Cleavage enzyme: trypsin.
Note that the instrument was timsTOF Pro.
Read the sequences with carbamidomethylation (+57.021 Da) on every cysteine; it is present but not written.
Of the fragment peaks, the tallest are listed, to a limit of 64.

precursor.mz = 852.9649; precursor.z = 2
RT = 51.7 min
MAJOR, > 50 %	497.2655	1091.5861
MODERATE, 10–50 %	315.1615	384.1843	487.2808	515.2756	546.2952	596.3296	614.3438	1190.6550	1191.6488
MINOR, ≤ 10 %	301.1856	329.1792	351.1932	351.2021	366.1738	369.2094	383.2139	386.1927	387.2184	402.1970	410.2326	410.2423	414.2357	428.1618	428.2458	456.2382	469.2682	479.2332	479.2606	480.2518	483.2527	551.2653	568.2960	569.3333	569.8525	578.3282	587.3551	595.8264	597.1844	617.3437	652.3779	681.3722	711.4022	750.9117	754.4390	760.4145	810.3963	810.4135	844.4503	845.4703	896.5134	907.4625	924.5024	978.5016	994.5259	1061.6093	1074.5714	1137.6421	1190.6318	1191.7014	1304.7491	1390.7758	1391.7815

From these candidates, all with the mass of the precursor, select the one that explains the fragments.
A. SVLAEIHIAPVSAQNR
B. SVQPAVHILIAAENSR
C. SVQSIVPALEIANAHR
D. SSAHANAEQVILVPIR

Candidate C, SVQSIVPALEIANAHR. Matched ions (b and y): 0 for A, 3 for B, 18 for C and 0 for D.

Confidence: high, 99%
Annotation: 383.21 (y3), 497.27 (y4), 568.30 (y5), 681.37 (y6), 810.41 (y7), 994.53 (y9), 1091.59 (y10), 546.30 (y10(2+)), 1190.66 (y11), 595.83 (y11(2+)), 652.38 (y12(2+)), 1390.78 (y13), 315.16 (b3), 402.20 (b4), 515.28 (b5), 614.34 (b6), 711.40 (b7), 1137.64 (b11), 551.27 (y5-17), 1074.57 (y10-17), 750.91 (y14-18(2+)), 384.18 (b4-18), 596.33 (b6-18), 1191.65 (b12-17), 487.28 (a5), 844.45 (precursor-17(2+)), 329.18 (internal-QSI), 428.25 (internal-VQSI), 1391.78 (y13 iso1)